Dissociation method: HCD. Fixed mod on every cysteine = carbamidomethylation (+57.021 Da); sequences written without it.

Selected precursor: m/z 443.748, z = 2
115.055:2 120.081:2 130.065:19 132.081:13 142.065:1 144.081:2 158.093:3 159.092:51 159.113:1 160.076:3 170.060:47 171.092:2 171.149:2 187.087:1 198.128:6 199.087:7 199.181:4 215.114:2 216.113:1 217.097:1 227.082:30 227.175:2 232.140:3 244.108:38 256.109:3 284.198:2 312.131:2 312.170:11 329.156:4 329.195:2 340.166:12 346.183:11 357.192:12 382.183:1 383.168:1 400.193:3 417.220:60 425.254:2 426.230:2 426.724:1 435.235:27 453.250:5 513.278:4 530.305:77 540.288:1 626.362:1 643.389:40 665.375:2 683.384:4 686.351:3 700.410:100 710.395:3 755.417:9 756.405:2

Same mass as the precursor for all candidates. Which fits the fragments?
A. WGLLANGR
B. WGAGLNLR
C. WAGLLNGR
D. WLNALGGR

Option A.

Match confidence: 0.99
Fragment assignments: 158.09 y(1)-NH3, 159.09 immonium W, 199.18 int(LL-CO), 215.11 y(2)-NH3, 216.11 a(2), 227.18 int(LL), 232.14 y(2), 244.11 b(2), 284.20 int(GLL), 329.16 y(3)-NH3, 329.20 a(3), 346.18 y(3), 357.19 b(3), 400.19 y(4)-NH3, 417.22 y(4), 435.24 prec-NH3++, 513.28 y(5)-NH3, 530.31 y(5), 626.36 y(6)-NH3, 643.39 y(6), 683.38 y(7)-NH3, 700.41 y(7)